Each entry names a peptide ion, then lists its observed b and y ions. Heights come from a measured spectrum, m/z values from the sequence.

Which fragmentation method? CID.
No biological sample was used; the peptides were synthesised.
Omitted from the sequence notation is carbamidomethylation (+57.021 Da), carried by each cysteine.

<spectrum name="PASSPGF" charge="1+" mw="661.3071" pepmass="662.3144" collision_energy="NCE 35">
<mzs>223.108 256.129 320.160 343.161 407.193 440.214 494.225 497.235 565.262</mzs>
<intensities>50 30 999 579 240 100 280 270 60</intensities>
<ion>"y2" "b3" "y3" "b4" "y4" "b5" "y5" "b6" "y6"</ion>
</spectrum>

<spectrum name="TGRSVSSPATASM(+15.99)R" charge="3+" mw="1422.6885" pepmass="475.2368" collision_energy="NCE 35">
<mzs>291.139 338.175 375.184 386.701 409.186 418.700 422.220 462.216 480.223 501.278 508.262 551.778 581.271 588.310 652.308 675.342 749.361 843.432</mzs>
<intensities>250 50 999 200 500 100 849 50 250 50 350 100 549 100 100 699 100 100</intensities>
<ion>"y5^2" "b7^2" "y7^2" "b8^2" "y3" "y8^2" "b9^2" "y9^2" "y4" "b5" "b11^2" "b12^2" "y5" "b6" "y6" "b7" "y7" "b9"</ion>
</spectrum>

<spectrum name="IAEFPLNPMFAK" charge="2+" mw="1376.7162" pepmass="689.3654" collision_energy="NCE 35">
<mzs>218.150 314.171 365.218 459.249 461.239 532.784 558.292 593.312 597.305 632.823 671.376 707.354 785.419 820.439 917.491 1013.512 1064.560 1160.581 1193.602 1231.618 1264.639</mzs>
<intensities>10 180 20 140 509 140 50 180 130 50 60 60 70 40 999 20 180 30 80 20 10</intensities>
<ion>"y2" "b3" "y3" "y8^2" "b4" "y9^2" "b5" "y5" "y10^2" "y11^2" "b6" "y6" "b7" "y7" "y8" "b9" "y9" "b10" "y10" "b11" "y11"</ion>
</spectrum>

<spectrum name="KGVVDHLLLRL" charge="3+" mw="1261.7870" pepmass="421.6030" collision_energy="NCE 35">
<mzs>288.203 314.231 318.677 375.219 382.761 384.261 401.287 431.761 440.274 489.808 499.287 514.371 539.343 567.853 627.455 636.346 879.541</mzs>
<intensities>30 60 170 150 150 150 220 30 20 70 70 529 50 999 180 190 10</intensities>
<ion>"y2" "y5^2" "b6^2" "b7^2" "y6^2" "b4" "y3" "b8^2" "y7^2" "y8^2" "b5" "y4" "y9^2" "y10^2" "y5" "b6" "y7"</ion>
</spectrum>

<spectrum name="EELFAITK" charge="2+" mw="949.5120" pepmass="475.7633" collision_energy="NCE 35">
<mzs>147.113 248.160 259.092 346.721 361.245 432.282 579.350 692.434</mzs>
<intensities>20 380 20 130 350 999 310 130</intensities>
<ion>"y1" "y2" "b2" "y6^2" "y3" "y4" "y5" "y6"</ion>
</spectrum>

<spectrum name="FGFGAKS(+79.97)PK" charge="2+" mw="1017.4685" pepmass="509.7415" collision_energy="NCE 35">
<mzs>147.113 205.097 244.166 304.663 334.162 352.166 388.162 407.697 409.187 411.164 436.689 480.224 539.259 608.319 610.296 667.317 775.317 814.386 871.407 872.370</mzs>
<intensities>30 150 999 20 40 90 10 759 200 150 490 270 160 330 130 490 180 110 160 80</intensities>
<ion>"y1" "b2" "y2" "b6^2" "y6^2" "b3" "b7^2" "y7^2" "b4" "y3" "b8^2" "b5" "y4" "b6" "y5" "y6" "b7" "y7" "y8" "b8"</ion>
</spectrum>

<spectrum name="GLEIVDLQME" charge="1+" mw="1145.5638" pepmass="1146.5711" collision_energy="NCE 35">
<mzs>407.159 413.239 512.308 520.244 627.335 635.271 734.339 740.419 847.423 868.477 976.466 999.518</mzs>
<intensities>10 30 70 20 100 60 40 639 40 579 30 999</intensities>
<ion>"y3" "b4" "b5" "y4" "b6" "y5" "y6" "b7" "y7" "b8" "y8" "b9"</ion>
</spectrum>

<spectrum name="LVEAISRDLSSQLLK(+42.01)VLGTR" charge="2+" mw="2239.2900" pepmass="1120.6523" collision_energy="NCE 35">
<mzs>333.188 413.239 446.272 526.324 545.341 613.356 650.349 678.914 706.891 715.446 736.428 763.433 769.457 814.478 828.530 848.486 857.994 884.484 914.536 941.614 950.055 954.562 983.073 997.568 1014.576 1033.596 1064.110 1069.673 1084.600 1156.705 1171.632 1243.737 1299.690 1356.821 1412.774 1471.848 1525.858 1627.949 1695.964 1795.032 1899.102 1908.116 1965.138</mzs>
<intensities>20 30 60 20 30 10 10 10 20 110 30 20 140 70 110 40 60 519 80 170 999 40 90 110 40 50 120 120 120 130 60 220 100 609 70 280 130 20 50 60 20 20 10</intensities>
<ion>"y3" "b4" "y4" "b5" "y5" "b6" "b12^2" "y12^2" "b13^2" "y6" "y13^2" "b14^2" "b7" "y14^2" "y7" "b15^2" "y15^2" "b8" "y16^2" "y8" "y17^2" "b17^2" "b18^2" "b9" "y18^2" "b19^2" "y19^2" "y9" "b10" "y10" "b11" "y11" "b12" "y12" "b13" "y13" "b14" "y14" "b15" "b16" "y17" "b17" "b18"</ion>
</spectrum>

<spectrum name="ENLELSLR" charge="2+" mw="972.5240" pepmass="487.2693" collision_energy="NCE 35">
<mzs>175.119 244.093 288.203 357.177 365.727 375.235 422.748 599.304 617.362 730.446</mzs>
<intensities>110 60 200 70 90 999 40 40 330 140</intensities>
<ion>"y1" "b2" "y2" "b3" "y6^2" "y3" "y7^2" "b5" "y5" "y6"</ion>
</spectrum>

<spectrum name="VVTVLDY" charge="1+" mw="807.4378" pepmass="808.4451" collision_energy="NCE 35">
<mzs>297.108 300.192 399.260 410.192 509.261 512.344 610.308 627.371</mzs>
<intensities>50 110 270 90 120 589 290 999</intensities>
<ion>"y2" "b3" "b4" "y3" "y4" "b5" "y5" "b6"</ion>
</spectrum>